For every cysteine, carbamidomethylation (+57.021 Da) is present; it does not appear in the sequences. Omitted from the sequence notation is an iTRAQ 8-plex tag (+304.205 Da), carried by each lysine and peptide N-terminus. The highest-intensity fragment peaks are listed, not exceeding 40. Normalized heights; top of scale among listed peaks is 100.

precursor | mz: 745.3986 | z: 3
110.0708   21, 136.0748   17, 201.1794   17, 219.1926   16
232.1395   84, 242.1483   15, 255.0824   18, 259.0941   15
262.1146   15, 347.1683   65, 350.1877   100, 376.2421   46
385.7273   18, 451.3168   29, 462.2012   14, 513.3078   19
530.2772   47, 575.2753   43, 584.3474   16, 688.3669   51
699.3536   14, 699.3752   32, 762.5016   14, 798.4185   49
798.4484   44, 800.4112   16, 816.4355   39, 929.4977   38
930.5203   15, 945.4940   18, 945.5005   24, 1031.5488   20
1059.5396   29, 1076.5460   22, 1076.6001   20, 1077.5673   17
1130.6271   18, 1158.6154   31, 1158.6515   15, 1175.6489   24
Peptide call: AHADVFNVFLQILDDGR
ID confidence: confident, 99%
Precursor mass error: -2.6 ppm
Share of listed intensity explained: 71%
Backbone bonds with an ion: 14 of 16
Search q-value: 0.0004
Precursor neutral mass: 2233.174 Da
Order not fixed by the main ion series: A1-H2, G16-R17
Fragment annotation:
110.0708   21 "Imm-H", 136.0748   17 "?", 201.1794   17 "?", 219.1926   16 "?"
232.1395   84 "y2", 242.1483   15 "int LQ", 255.0824   18 "?", 259.0941   15 "?"
262.1146   15 "?", 347.1683   65 "y3", 350.1877   100 "b4++", 376.2421   46 "?"
385.7273   18 "?", 451.3168   29 "?", 462.2012   14 "y4", 513.3078   19 "b2"
530.2772   47 "b7++", 575.2753   43 "y5", 584.3474   16 "b3", 688.3669   51 "y6"
699.3536   14 "?", 699.3752   32 "b4", 762.5016   14 "?", 798.4185   49 "y7-H2O"
798.4484   44 "b5", 800.4112   16 "?", 816.4355   39 "y7", 929.4977   38 "y8"
930.5203   15 "?", 945.4940   18 "?", 945.5005   24 "b6", 1031.5488   20 "a7"
1059.5396   29 "b7", 1076.5460   22 "?", 1076.6001   20 "?", 1077.5673   17 "?"
1130.6271   18 "a8", 1158.6154   31 "b8", 1158.6515   15 "?", 1175.6489   24 "y10"

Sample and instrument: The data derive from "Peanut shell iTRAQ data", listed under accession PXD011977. Origin (species): Arachis hypogaea. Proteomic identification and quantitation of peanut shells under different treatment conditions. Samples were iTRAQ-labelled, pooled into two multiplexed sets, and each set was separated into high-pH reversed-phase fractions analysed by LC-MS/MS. Sample conditions: run type: fraction series; material: shell; extract: high-pH reversed-phase peptide fraction; itraq channels: mixed treatment conditions. Protease used: trypsin. The mass spectrometer used for acquisition was TripleTOF 5600.